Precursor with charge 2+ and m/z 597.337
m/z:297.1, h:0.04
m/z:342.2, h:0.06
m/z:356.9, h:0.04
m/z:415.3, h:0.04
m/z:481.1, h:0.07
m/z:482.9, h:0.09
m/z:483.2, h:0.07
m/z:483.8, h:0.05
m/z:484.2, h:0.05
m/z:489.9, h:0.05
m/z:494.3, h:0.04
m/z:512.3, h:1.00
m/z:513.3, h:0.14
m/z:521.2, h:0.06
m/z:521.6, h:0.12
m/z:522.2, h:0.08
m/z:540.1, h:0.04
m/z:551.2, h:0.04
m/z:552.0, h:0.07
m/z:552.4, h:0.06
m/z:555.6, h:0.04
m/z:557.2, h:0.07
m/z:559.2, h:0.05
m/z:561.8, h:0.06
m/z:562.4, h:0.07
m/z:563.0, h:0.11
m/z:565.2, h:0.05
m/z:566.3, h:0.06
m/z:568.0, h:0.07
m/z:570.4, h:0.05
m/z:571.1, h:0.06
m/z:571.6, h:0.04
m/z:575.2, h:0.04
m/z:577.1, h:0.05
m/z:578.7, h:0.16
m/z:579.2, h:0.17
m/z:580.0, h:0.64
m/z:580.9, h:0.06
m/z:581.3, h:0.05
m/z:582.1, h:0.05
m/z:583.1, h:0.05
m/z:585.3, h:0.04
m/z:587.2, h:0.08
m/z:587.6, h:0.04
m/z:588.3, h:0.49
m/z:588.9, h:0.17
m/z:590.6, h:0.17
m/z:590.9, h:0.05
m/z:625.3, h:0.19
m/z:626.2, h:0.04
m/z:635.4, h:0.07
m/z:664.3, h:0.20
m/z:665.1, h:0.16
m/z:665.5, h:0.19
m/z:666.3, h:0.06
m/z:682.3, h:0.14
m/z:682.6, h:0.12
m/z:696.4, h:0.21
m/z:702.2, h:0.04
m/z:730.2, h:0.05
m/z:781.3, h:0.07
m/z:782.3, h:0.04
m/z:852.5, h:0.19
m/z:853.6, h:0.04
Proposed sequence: GNGIGVALPPGNK
How sure: firm, 99%
Elemental formula: C52H88N16O16 | Monoisotopic mass: 1192.6564 Da | Matched intensity: 40% | Backbone bonds with an ion: 5 of 12 | Measured neutral mass: 1192.659 Da
Marked peaks: 342.2 -> b4 | 415.3 -> y4 | 494.3 -> y5-H2O | 512.3 -> y5 | 513.3 -> y5 M+1 | 551.2 -> b7-H2O | 588.3 -> precursor-H2O²⁺ | 625.3 -> y6 | 626.2 -> y6 M+1 | 664.3 -> b8-H2O | 682.3 -> b8 | 696.4 -> y7 | 852.5 -> y9 | 853.6 -> y9 M+1

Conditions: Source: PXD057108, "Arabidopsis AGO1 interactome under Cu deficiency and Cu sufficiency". The sample was taken from Arabidopsis thaliana. Recorded for this sample: strain: Col-0; material: seedlings; time: 12 days growth; extract: Strep-Tactin affinity purification of TST-AGO1 complexes. The proteins had been digested by trypsin. Acquisition: CID on Orbitrap Fusion. MS2 resolution: low (0.5 m/z tolerance).